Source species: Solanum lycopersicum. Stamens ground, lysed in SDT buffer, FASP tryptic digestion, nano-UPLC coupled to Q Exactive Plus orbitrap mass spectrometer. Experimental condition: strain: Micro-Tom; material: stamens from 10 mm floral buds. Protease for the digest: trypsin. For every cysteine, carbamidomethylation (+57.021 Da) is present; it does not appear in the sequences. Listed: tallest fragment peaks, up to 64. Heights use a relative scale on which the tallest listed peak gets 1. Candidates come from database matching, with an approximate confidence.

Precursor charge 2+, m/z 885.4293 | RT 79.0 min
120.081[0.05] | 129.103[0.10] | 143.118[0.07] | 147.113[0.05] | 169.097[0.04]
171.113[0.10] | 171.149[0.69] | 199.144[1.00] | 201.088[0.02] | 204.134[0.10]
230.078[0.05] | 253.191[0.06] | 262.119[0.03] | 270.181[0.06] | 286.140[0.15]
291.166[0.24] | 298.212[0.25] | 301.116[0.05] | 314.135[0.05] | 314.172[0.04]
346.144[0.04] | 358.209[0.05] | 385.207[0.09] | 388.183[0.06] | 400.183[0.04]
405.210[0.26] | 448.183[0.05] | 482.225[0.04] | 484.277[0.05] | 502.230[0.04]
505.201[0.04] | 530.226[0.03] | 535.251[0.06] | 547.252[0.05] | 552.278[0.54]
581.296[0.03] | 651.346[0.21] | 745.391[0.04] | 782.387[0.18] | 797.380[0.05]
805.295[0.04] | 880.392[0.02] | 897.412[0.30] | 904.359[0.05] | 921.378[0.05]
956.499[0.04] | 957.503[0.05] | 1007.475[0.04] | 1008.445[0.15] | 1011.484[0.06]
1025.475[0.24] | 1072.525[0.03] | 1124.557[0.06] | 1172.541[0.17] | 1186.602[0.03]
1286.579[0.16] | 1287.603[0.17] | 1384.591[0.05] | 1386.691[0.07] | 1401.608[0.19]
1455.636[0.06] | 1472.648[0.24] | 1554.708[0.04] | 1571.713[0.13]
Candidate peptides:
#1 VVVADNFQDMVFNSGK (confidence 0.99)
Calculated mass: 1768.8454 Da
Precursor mass error: -0.8 ppm
Explained intensity: 84%
Cleavages seen: 14 of 15
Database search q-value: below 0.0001
Protein: Protein disulfide-isomerase (A0A3Q7GX88)
Location: 379-394
Protein's organism: Solanum lycopersicum
Measured neutral mass: 1768.844 Da
Matched peaks: 120.081 immonium F | 129.103 y1-H2O | 143.118 internal VA-CO | 147.113 y1 | 171.113 internal VA | 171.149 a2 | 199.144 b2 | 204.134 y2 | 230.078 internal DN | 262.119 internal NF | 270.181 internal VVA | 286.140 internal VAD | 291.166 y3 | 298.212 b3 | 301.116 internal ADN | 346.144 internal DMV | 385.207 internal VVAD | 388.183 y4-NH3 | 400.183 internal VADN | 405.210 y4 | 448.183 internal ADNF | 484.277 b5 | 505.201 internal DNFQ | 535.251 y5-NH3 | 552.278 y5 | 581.296 b6-NH3 | 651.346 y6 | 745.391 b7 | 782.387 y7 | 880.392 y8-NH3 | 897.412 y8 | 1008.445 y9-NH3 | 1025.475 y9 | 1172.541 y10 | 1286.579 y11 | 1384.591 y12-NH3 | 1401.608 y12 | 1472.648 y13 | 1571.713 y14